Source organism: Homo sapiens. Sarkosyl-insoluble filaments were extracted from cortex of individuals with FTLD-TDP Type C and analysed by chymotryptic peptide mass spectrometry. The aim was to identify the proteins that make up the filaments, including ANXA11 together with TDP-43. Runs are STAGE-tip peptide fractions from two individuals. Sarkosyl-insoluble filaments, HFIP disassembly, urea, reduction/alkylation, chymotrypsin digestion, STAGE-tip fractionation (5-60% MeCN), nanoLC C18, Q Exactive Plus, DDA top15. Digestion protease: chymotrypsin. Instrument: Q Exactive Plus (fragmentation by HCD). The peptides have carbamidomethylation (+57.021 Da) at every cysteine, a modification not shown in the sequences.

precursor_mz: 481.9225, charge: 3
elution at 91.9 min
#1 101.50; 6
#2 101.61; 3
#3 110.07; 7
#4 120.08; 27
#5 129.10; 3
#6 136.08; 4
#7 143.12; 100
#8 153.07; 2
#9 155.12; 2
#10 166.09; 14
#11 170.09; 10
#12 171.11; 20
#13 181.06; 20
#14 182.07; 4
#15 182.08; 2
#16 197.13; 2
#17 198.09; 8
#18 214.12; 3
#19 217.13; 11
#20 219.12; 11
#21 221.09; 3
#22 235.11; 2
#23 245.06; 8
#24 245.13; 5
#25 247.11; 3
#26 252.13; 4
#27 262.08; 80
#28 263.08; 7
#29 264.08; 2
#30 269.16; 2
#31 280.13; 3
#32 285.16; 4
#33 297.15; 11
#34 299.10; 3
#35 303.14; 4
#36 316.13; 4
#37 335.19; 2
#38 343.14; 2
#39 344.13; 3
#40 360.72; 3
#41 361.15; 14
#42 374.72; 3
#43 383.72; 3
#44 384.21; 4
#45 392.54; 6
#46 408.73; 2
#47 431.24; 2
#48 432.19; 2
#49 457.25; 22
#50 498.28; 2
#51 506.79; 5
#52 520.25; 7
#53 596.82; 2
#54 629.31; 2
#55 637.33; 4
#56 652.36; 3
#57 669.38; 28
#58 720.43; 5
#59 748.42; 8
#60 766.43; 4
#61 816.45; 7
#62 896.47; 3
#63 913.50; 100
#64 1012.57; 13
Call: AVNM[Oxidation]VPFPRLHF
P(correct): 0.99
Could also be: n/a
Mods: oxidation on M4; Molecular formula: C68H102N18O15S; Calculated mass: 1442.7493 Da; Error: -2.5 ppm; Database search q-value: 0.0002; Measured neutral mass: 1442.746 Da
Matched peaks: 913.50 (y7), 143.12 (a2), 262.08 (internal NM[Oxidation]), 669.38 (y5), 120.08 (imm F), 457.25 (y7++), 171.11 (b2), 361.15 (internal VNM[Oxidation]), 166.09 (y1), 1012.57 (y8), 219.12 (internal M[Oxidation]V-CO), 217.13 (internal PF-CO), 748.42 (internal PFPRLH), 110.07 (imm H), 816.45 (y6), 506.79 (y8++), 245.13 (internal PF), 285.16 (b3), 637.33 (y10++), 303.14 (y2), 247.11 (internal M[Oxidation]V), 896.47 (y7-NH3), 214.12 (internal VN), 652.36 (y5-NH3), 498.28 (y8-NH3++), 432.19 (b4), 335.19 (y5++), 408.73 (y6++), 197.13 (internal VP)